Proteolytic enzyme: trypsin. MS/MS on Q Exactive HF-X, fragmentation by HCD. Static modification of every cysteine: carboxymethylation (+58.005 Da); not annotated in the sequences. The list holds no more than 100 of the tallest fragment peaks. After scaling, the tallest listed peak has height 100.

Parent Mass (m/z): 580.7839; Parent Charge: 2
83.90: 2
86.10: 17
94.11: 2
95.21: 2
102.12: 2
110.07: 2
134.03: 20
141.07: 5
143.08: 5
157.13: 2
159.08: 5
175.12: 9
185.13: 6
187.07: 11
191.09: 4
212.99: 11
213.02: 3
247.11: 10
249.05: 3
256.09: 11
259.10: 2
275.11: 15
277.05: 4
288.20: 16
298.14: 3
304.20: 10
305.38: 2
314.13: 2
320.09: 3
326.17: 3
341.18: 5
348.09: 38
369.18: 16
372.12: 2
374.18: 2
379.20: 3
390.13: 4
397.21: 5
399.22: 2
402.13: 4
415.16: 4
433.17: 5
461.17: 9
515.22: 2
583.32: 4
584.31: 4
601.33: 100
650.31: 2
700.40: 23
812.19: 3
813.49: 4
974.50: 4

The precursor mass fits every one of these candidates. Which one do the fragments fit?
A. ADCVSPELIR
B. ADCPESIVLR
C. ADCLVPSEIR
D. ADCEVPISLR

C fits best.

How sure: 99%
Identified fragments: 601.33 = y(5); 348.09 = b(3); 700.40 = y(6); 86.10 = immonium L/I; 288.20 = y(2); 275.11 = internal CL; 187.07 = b(2); 247.11 = internal CL-CO; 175.12 = y(1); 461.17 = b(4); 159.08 = a(2); 813.49 = y(7); 974.50 = y(8); 583.32 = y(5)-H2O; 390.13 = internal DCL; 584.31 = y(5)-NH3; 277.05 = internal DC; 320.09 = a(3); 249.05 = internal DC-CO; 314.13 = internal PSE